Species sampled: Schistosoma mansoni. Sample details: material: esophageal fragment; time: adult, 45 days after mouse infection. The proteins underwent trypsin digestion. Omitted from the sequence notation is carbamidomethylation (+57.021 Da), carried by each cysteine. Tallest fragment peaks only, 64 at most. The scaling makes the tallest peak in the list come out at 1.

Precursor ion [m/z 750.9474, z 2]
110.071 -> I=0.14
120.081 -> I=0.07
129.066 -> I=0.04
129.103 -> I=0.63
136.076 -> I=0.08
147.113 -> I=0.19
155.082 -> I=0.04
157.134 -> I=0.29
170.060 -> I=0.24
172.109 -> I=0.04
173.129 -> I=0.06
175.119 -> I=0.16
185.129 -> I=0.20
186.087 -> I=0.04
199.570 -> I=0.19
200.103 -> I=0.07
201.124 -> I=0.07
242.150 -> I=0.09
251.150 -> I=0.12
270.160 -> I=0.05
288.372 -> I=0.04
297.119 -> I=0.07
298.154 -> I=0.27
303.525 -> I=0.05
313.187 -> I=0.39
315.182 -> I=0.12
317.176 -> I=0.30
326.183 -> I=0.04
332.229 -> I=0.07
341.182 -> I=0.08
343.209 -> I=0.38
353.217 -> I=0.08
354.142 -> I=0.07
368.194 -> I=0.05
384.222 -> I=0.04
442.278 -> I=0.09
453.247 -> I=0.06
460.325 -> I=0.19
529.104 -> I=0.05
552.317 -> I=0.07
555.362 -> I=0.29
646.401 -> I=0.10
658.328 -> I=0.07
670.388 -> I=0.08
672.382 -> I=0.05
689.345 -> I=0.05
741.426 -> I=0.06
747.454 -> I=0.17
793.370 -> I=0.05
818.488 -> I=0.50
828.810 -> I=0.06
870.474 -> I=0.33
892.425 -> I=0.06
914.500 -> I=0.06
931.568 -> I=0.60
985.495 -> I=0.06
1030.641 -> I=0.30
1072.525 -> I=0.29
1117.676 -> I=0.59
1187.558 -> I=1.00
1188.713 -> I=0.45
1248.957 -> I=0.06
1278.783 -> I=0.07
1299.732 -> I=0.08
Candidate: ALQASVLATWKGKK
Chance of being right: 0.99
PTMs: none
Calculated mass: 1499.8824 Da
Matched intensity: 46%
Cleavages seen: 11 of 13
Taxon: Schistosoma mansoni
Neutral mass: 1499.880 Da
Order not shown by the fragments: A1-L2, G12-K13
Assignments:
147.113	y1
332.229	y3
460.325	y4
646.401	y5
747.454	y6
818.488	y7
931.568	y8
1030.641	y9
1117.676	y10
1188.713	y11
185.129	b2
313.187	b3
384.222	b4
129.103	y1-H2O
1299.732	y12-NH3
453.247	b5-H2O
552.317	b6-H2O
157.134	a2